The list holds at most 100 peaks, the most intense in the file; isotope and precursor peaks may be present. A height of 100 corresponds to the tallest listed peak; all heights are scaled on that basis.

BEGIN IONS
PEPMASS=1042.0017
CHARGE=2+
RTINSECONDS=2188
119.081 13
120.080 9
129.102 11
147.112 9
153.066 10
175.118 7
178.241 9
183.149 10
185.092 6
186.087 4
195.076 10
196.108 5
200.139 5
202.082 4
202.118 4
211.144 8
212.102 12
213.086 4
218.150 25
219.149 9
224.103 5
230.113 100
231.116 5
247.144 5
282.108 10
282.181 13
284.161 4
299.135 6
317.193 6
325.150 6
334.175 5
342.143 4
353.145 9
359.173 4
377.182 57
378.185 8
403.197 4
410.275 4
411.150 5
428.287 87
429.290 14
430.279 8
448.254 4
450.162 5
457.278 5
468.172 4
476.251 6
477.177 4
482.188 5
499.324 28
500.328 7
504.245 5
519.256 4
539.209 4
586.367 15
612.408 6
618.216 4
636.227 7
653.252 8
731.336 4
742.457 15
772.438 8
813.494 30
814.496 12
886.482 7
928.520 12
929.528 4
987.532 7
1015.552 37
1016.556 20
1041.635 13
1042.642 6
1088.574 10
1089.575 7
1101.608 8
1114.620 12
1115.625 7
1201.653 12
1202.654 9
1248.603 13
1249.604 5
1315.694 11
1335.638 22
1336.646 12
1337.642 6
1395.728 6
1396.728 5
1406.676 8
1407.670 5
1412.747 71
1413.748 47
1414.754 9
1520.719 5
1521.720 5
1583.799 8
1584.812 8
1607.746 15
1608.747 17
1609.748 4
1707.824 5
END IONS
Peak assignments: y1 (147.112) | y2 (218.150) | y4 (428.287) | y5 (499.324) | y6 (612.408) | y7 (772.438) | y8 (886.482) | y9 (987.532) | y10 (1088.574) | y11 (1248.603) | y12 (1335.638) | y13 (1406.676) | y14 (1520.719) | y15 (1607.746) | b2 (230.113) | b3 (377.182) | b4 (476.251) | y1-H2O (129.102) | y2-H2O (200.139) | y4-H2O (410.275) | b2-H2O (212.102) | b2-NH3 (213.086) | b3-H2O (359.173) | b7-NH3 (731.336) | a2 (202.118) | a4 (448.254) | int PI-CO (183.149) | int NA (186.087) | int SN (202.082) | int PI (211.144) | int FV-CO (219.149) | int FV (247.144) | int LAP (282.181) | int FVS (334.175) | int SC[Carbamidomethyl]TT (450.162) | int C[Carbamidomethyl]TTN (477.177) | imm(F) (120.080) | b2 isotope (231.116) | b3 isotope (378.185) | y4 isotope (429.290) | y5 isotope (500.328) | y10 isotope (1089.575) | y11 isotope (1249.604) | y12 isotope (1336.646) | y12 2nd isotope (1337.642) | y13 isotope (1407.670) | y14 isotope (1521.720) | y15 isotope (1608.747) | y15 2nd isotope (1609.748)
Top candidate: TQFVSNASC[Carbamidomethyl]TTNC[Carbamidomethyl]LAPIAK
Confidence in the match: firm
Other candidates: none found
PTMs: carbamidomethylation on C9 and carbamidomethylation on C13
Formula: C87H143N25O30S2
Share of listed intensity explained: 53%
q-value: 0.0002
Neutral mass: 2081.989 Da
Cleavage: one end was not made by the enzyme
Order taken from the database: T1-Q2, P16-I17

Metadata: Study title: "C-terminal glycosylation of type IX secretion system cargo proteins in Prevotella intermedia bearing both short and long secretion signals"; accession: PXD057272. Sampled organism(s): Prevotella intermedia ATCC 25611 = DSM 20706. The sample: strain: ATCC 25611; medium: brain-heart infusion and tryptic soy broth with hemin, vitamin K and cysteine; time: 24 h growth. Enzyme: trypsin. Mass spectrometer: Orbitrap Fusion Lumos.